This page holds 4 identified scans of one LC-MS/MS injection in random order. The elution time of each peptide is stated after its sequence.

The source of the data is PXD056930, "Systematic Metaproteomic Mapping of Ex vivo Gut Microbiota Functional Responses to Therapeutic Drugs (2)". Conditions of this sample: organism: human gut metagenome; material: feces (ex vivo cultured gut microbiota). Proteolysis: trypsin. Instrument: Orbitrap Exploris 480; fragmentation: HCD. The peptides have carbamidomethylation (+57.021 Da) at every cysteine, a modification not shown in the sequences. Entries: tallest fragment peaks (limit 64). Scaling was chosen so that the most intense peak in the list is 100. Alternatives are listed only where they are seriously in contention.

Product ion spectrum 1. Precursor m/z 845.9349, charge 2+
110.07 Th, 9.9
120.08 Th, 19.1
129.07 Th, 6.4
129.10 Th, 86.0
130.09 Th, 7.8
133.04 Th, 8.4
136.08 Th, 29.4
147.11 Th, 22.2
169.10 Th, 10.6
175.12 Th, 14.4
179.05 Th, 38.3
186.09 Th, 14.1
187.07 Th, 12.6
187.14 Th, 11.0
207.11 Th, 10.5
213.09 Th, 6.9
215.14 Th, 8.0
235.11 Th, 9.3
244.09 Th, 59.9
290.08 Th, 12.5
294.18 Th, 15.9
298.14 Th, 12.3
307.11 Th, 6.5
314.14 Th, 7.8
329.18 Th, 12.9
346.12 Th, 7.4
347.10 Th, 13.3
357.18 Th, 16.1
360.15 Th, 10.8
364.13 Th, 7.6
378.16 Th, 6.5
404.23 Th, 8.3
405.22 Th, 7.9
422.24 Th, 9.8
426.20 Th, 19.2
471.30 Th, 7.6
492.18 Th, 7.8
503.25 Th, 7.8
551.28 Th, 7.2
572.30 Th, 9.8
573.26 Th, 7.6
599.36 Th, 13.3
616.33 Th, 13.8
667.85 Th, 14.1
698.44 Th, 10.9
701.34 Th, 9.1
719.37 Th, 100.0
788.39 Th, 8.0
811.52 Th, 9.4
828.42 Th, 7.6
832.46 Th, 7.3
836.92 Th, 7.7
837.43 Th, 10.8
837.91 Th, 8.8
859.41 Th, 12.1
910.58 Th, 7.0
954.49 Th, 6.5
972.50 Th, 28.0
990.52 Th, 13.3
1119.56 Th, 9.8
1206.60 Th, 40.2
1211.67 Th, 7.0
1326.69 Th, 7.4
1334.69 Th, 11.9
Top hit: DAGLKSESAIPAEQFK
Certainty: 0.99
Could also be: none in contention
Fragment annotation: imm F = 120.08; internal-AG = 129.07; y1-18 = 129.10; y1-17 = 130.09; y1 = 147.11; internal-PA = 169.10; b2 = 187.07; b3 = 244.09; y2 = 294.18; internal-PAE = 298.14; b4 = 357.18; y3-18 = 404.23; y3-17 = 405.22; y3 = 422.24; internal-PAEQ = 426.20; y4 = 551.28; b6 = 572.30; internal-PAEQF = 573.26; y12(2+) = 667.85; b7 = 701.34; y6 = 719.37; y7 = 832.46; p-18(2+) = 836.92; p-17(2+) = 837.43; b9 = 859.41; b10-18 = 954.49; b10 = 972.50; y9 = 990.52; y10 = 1119.56; y11 = 1206.60; y12 = 1334.69
RT: 26.6 min

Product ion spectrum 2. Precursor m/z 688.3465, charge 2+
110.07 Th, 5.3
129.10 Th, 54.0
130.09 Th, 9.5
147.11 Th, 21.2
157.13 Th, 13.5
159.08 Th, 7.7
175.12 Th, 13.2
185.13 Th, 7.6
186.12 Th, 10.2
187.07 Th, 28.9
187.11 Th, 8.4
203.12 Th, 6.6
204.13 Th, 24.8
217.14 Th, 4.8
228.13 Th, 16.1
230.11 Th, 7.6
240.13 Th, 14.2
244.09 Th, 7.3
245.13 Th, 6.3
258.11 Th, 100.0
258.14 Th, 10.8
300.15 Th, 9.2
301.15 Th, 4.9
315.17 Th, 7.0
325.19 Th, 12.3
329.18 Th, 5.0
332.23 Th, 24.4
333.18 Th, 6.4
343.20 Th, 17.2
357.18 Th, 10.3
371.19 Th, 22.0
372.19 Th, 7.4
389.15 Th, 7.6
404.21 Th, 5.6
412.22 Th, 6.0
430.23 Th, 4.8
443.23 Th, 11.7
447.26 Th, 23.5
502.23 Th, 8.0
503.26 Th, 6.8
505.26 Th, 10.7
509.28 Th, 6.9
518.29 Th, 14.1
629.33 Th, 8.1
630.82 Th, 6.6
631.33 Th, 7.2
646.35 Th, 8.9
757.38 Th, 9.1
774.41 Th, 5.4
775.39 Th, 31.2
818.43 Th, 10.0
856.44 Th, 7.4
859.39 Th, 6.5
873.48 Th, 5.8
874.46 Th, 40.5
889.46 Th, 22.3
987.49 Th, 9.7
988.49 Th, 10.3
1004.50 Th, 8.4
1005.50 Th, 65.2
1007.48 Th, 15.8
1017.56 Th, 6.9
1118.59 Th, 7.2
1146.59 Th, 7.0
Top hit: ADAIMVEQAN(+0.98)GKK
Certainty: 0.98
Could also be: none in contention
Fragment annotation: y1-18 = 129.10; y1-17 = 130.09; y1 = 147.11; internal-AI-28 = 157.13; a2 = 159.08; internal-AI = 185.13; internal-GK = 186.12; b2 = 187.07; internal-IM-28 = 217.14; a3 = 230.11; internal-AN(+0.98)G = 244.09; internal-IM = 245.13; b3 = 258.11; internal-DAI = 300.15; internal-N(+0.98)GK = 301.15; y6-17(2+) = 315.17; y3 = 332.23; a4 = 343.20; internal-VEQ = 357.18; b4 = 371.19; internal-AN(+0.98)GK = 372.19; y4-17 = 430.23; y4 = 447.26; b5 = 502.23; y9(2+) = 503.26; y5 = 518.29; y6-17 = 629.33; y6 = 646.35; y7-18 = 757.38; y7 = 775.39; y8-18 = 856.44; y8 = 874.46; y9-18 = 987.49; y9-18 iso1 = 988.49; y9 = 1005.50; y10 = 1118.59
RT: 15.7 min

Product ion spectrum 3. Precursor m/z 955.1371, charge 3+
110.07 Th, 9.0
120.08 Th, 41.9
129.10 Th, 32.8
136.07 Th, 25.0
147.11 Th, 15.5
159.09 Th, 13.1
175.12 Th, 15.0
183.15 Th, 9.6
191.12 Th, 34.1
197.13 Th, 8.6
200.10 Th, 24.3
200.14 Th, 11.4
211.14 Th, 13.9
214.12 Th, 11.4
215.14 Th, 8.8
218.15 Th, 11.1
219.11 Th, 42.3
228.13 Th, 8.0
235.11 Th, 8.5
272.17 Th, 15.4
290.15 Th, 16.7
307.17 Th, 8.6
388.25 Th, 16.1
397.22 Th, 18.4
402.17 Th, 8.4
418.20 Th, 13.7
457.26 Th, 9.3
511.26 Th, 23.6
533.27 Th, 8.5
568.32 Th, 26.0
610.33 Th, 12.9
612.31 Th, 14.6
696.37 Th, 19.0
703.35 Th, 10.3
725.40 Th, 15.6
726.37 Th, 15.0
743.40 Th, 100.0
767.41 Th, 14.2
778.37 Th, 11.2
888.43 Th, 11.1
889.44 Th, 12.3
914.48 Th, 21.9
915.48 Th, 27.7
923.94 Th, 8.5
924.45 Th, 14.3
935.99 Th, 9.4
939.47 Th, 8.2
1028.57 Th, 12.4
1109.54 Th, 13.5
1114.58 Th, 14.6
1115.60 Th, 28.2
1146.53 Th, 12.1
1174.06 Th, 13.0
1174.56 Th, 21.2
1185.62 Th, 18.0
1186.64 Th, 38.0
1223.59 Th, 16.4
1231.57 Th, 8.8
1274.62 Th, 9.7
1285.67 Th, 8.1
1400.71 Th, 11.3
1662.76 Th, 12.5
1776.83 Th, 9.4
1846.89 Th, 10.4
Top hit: AFAQVEGNTVALCDIKQEWAEN(+0.98)GLAK
Certainty: 0.95
Could also be: none in contention
Fragment annotation: imm F = 120.08; y1-18 = 129.10; y1 = 147.11; imm W = 159.09; a2 = 191.12; y2-18 = 200.14; y2 = 218.15; b2 = 219.11; b3 = 290.15; y4 = 388.25; b4 = 418.20; y7 = 703.35; y15(2+) = 888.43; y8 = 889.44; y16(2+) = 923.94; y20(2+) = 1109.54; y10 = 1146.53; y21(2+) = 1174.06; y21(2+) iso1 = 1174.56; y22(2+) = 1223.59; y11 = 1274.62; y14 = 1662.76; y16 = 1846.89
RT: 47.1 min

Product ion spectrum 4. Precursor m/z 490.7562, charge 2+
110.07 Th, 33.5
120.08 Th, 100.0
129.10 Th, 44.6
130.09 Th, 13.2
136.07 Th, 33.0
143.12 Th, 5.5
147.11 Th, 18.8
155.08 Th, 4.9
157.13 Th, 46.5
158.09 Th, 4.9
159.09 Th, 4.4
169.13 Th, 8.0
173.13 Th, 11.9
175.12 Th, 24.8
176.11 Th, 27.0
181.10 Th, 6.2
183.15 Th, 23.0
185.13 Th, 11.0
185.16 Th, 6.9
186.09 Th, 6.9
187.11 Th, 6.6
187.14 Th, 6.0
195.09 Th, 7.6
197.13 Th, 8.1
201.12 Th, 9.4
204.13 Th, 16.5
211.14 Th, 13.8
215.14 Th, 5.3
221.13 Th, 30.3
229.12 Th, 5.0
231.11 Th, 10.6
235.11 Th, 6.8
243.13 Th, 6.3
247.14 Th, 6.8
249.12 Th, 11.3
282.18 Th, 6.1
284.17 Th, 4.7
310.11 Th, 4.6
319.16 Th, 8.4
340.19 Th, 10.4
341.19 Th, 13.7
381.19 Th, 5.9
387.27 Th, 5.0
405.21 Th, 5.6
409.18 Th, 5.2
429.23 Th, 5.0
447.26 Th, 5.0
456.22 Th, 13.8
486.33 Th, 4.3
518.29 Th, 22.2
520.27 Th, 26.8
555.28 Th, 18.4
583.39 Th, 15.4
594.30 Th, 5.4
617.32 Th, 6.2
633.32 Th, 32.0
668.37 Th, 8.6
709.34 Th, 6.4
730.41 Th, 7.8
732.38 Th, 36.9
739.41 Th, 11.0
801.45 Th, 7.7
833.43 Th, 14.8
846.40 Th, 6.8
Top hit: FTVDLTER
Certainty: 0.99
Could also be: none in contention
Fragment annotation: imm F = 120.08; y1-17 = 158.09; y1 = 175.12; a2 = 221.13; b2-18 = 231.11; b2 = 249.12; y3 = 405.21; internal-TVDL = 429.23; y4 = 518.29; y5 = 633.32; y6 = 732.38; y7 = 833.43
RT: 29.6 min